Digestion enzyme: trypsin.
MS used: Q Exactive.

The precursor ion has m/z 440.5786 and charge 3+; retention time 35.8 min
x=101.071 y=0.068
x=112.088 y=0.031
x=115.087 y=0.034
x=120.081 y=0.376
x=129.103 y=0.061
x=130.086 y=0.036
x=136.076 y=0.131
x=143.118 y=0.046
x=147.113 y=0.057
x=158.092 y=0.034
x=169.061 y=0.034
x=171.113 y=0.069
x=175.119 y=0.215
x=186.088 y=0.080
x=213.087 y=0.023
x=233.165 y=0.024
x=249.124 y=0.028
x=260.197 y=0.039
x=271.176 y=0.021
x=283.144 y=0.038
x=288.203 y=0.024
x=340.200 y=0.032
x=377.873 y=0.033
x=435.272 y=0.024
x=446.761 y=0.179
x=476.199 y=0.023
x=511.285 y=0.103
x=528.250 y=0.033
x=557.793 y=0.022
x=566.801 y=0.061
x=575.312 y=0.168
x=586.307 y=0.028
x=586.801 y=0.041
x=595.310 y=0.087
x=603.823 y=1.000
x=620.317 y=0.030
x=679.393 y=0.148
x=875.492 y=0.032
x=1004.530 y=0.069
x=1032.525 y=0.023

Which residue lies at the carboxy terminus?
Arginine, symbol R.

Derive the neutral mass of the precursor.
1318.714 Da, which is the difference m/z − 1.00728 multiplied by 3.

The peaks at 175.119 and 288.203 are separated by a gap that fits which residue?
For a gap of 113.084, the match is leucine or isoleucine (L/I), with residue mass 113.084.

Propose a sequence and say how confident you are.
#1 IGQEGRPFFLR (99%)

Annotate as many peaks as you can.
603.823 = y(10)²⁺ | 120.081 = F immonium | 175.119 = y(1) | 446.761 = y(7)²⁺ | 575.312 = y(9)²⁺ | 679.393 = y(5) | 511.285 = y(8)²⁺ | 595.310 = y(10)-NH3²⁺ | 186.088 = internal GQ | 171.113 = b(2) | 1004.530 = y(8)-NH3 | 101.071 = Q immonium | 566.801 = y(9)-NH3²⁺ | 143.118 = a(2) | 158.092 = y(1)-NH3 | 875.492 = y(7)-NH3 | 340.200 = y(5)²⁺ | 112.088 = R-NH3 immonium | 435.272 = y(3) | 288.203 = y(2) | 1032.525 = b(9) | 271.176 = a(3)

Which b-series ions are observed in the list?
b2 and b9.

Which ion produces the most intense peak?
The peak at m/z 603.823 comes from y(10)²⁺, that is, the last 10 residues (GQEGRPFFLR), charge 2+.

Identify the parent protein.
Uncharacterized protein (MXAN_6751, Q1CXK5), residues 150 to 160.

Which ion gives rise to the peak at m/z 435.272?
m/z 435.272 is identified as y(3), representing the last 3 residues (FLR), charge 1+.